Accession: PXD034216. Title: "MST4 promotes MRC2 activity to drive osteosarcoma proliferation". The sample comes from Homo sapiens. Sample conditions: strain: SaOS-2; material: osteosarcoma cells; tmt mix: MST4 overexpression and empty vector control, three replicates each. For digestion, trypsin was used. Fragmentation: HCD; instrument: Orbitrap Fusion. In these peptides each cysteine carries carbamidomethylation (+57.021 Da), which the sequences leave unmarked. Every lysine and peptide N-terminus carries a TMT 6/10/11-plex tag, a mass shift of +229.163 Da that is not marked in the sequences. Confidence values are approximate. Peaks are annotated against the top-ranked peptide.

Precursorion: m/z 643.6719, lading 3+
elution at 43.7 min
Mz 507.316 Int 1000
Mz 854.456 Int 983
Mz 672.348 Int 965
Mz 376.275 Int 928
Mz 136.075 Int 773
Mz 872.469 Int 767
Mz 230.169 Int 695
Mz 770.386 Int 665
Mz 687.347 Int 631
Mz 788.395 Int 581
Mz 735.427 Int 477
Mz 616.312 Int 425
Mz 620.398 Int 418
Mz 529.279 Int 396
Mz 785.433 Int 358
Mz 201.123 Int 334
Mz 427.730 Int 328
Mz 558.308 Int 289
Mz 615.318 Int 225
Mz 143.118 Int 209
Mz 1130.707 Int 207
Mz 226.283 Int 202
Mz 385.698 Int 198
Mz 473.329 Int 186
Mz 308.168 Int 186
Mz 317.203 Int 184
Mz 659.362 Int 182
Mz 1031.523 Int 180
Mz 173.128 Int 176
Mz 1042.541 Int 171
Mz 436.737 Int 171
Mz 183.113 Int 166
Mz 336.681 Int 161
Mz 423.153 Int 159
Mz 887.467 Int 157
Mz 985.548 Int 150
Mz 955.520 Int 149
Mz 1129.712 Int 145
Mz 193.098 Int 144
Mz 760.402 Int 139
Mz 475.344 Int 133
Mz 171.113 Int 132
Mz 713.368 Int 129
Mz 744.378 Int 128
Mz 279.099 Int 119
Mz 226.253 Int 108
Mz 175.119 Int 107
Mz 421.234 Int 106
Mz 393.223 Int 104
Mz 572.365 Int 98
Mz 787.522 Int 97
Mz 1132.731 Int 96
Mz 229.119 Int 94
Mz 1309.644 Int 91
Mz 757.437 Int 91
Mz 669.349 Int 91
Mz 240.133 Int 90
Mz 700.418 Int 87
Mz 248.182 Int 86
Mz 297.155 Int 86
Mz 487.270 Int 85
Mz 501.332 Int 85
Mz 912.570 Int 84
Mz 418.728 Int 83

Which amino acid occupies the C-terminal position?
Residue: lysine (K).

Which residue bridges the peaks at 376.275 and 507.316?
Gap of 131.041 observed, consistent with residue mass 131.040 for methionine (M).

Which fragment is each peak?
[(376.275, "y1"), (507.316, "y2"), (620.398, "y3"), (735.427, "y4"), (955.520, "y6"), (1042.541, "y7"), (317.203, "b1"), (529.279, "b3"), (616.312, "b4"), (687.347, "b5"), (788.395, "b6"), (887.467, "b7"), (1031.523, "b9"), (669.349, "b5-H2O"), (770.386, "b6-H2O"), (760.402, "a6"), (173.128, "internal TV-CO"), (183.113, "internal TV-H2O"), (201.123, "internal TV"), (229.119, "internal DI"), (279.099, "internal YD"), (423.153, "internal SGYD"), (136.075, "imm. Y"), (230.169, "cleaved tag")]

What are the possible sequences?
SPDSATVSGYDIMK - confident, 99%

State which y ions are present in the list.
y1, y2, y3, y4, y6 and y7.

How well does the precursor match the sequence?
m/z calculated: 643.6728. Resulting error: -1.5 ppm.

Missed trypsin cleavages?
Missed sites: 0.

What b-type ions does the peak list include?
b1, b3, b4, b5, b6, b7 and b9.